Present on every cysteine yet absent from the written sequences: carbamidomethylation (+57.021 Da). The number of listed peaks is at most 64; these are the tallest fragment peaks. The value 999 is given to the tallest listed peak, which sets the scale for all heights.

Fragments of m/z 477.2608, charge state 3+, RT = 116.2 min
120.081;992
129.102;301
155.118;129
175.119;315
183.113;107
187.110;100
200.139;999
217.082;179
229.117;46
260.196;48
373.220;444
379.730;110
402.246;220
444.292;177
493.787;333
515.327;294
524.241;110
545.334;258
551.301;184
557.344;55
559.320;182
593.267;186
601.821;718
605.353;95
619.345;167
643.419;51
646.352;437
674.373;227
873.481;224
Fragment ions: y1 at 175.119, y3 at 402.246, y4 at 515.327, y5 at 643.419, y6(2+) at 379.730, y7 at 873.481, y8(2+) at 493.787, y9(2+) at 551.301, y10(2+) at 601.821, a2 at 200.139, int TD at 217.082, int DI at 229.117
Shortlist: {"NITDIDDKIINR": "99%"}
PTMs: none | Share of listed intensity explained: 48% | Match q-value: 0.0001 | From protein: Cysteine--tRNA ligase (cysS, Q88IU4) | Residues: 66-77 | Precursor neutral mass: 1428.761 Da | Stretches of unproven order: N1-I2, I10-N11

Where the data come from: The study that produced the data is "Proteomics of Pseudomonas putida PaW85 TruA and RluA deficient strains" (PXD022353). Taxon: Pseudomonas putida KT2440. Cleaved with trypsin. Instrument: LTQ Orbitrap XL.